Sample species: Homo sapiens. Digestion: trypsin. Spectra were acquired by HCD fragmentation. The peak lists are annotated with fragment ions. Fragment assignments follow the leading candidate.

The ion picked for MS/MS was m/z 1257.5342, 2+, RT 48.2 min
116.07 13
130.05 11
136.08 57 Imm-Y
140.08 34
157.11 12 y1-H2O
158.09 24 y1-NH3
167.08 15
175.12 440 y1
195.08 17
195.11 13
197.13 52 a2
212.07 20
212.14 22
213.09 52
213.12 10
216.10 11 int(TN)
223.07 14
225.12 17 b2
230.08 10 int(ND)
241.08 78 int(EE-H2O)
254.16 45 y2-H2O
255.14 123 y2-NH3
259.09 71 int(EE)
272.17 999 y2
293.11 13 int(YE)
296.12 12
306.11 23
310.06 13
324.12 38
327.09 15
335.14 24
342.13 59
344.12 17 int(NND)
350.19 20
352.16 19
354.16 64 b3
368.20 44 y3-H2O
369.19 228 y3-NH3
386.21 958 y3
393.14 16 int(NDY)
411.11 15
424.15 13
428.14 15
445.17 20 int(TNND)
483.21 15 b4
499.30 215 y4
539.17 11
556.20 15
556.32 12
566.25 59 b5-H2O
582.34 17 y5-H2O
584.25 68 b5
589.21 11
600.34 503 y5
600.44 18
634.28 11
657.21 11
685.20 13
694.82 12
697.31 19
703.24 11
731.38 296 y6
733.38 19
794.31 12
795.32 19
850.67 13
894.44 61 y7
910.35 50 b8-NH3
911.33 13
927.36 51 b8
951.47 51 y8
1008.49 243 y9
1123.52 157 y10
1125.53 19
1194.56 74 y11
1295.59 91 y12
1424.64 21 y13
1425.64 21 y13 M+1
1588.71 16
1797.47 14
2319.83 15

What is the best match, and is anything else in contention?
[-17.0265]-QLEETNNDYETADGGYMTLNPR
P(correct): 99%

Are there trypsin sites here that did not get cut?
No missed sites.

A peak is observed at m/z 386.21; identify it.
m/z 386.21 represents y3, namely the last 3 residues (NPR), charge 1+.